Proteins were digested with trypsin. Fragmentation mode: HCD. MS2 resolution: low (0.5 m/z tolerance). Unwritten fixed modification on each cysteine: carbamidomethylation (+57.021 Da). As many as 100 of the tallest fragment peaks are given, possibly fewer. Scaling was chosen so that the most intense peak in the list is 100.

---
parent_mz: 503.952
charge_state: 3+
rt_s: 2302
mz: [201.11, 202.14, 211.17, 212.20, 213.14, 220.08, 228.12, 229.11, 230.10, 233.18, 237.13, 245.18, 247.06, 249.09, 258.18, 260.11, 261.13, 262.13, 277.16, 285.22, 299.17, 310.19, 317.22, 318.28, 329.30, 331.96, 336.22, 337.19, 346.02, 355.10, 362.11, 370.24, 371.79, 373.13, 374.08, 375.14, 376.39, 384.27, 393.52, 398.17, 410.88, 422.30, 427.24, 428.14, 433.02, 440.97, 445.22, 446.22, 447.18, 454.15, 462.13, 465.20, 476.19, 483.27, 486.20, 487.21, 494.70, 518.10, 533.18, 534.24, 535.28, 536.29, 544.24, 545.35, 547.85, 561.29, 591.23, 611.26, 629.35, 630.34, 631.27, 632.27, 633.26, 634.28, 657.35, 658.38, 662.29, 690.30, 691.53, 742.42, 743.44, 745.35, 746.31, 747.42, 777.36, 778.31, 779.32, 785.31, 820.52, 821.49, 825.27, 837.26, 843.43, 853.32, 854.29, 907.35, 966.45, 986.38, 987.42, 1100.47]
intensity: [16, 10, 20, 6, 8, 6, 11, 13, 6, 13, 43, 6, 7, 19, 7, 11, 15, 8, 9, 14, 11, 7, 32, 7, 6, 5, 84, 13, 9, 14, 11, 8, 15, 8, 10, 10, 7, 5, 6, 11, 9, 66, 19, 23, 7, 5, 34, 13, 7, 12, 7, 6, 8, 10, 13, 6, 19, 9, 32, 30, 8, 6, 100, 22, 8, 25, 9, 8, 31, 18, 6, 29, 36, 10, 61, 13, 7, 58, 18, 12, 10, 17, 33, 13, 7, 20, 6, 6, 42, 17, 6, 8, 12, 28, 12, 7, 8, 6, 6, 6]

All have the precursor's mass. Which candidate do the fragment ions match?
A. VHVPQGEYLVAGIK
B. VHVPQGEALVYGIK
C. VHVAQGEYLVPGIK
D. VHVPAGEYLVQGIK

Option D. Totals of matched b and y ions: 10 for A, 9 for B, 5 for C and 19 for D.

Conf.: firm, 99%
Peak annotations: 544.24 [y5], 336.22 [b3], 657.35 [y6], 690.30 [b7], 237.13 [b2], 820.52 [y7], 445.22 [y4], 533.18 [b10++], 317.22 [y3], 853.32 [b8], 561.29 [b6], 545.35 [y5 iso1], 427.24 [b8++ or y4-H2O], 821.49 [y7 iso1], 658.38 [y6 iso1], 486.20 [b5-H2O], 446.22 [y4 iso1], 854.29 [b8 iso1], 260.11 [y2], 299.17 [y3-H2O], 410.88 [y7++], 966.45 [b9], 329.30 [y6++]